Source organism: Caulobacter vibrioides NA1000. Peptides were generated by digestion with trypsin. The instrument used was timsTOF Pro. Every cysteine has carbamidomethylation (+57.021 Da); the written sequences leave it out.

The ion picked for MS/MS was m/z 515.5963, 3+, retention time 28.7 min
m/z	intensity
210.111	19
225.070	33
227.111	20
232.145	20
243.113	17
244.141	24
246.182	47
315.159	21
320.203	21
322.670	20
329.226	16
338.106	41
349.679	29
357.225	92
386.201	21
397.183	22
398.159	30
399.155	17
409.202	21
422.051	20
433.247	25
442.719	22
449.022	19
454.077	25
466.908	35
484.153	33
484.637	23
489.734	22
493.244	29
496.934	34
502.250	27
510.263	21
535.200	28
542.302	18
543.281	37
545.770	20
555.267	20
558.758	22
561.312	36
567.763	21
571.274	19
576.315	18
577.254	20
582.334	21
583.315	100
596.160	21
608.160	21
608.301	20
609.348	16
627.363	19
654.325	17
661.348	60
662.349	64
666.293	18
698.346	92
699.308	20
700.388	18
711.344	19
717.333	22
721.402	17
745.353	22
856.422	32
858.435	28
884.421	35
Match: SRLPEDWTQADVK
Probability: 0.99
Mods: none | Elemental formula: C67H105N19O23 | Calculated monoisotopic mass: 1543.7631 Da | Bond coverage: 7 of 12 | From protein: Phytoene/squalene synthase family protein (CCNA_02066, A0A0H3CB12) | Taxon: Caulobacter vibrioides | Stretches of unproven order: S1-R2, P4-E5, Q9-D11, V12-K13
Peak identities: 246.18 is y2, 661.35 is y6, 244.14 is b2, 357.23 is b3, 583.32 is b5, 698.35 is b6, 349.68 is b6++, 884.42 is b7, 442.72 is b7++, 493.24 is b8++, 542.30 is y5-H2O, 543.28 is y5-NH3, 322.67 is y6-NH3++, 227.11 is b2-NH3, 329.23 is a3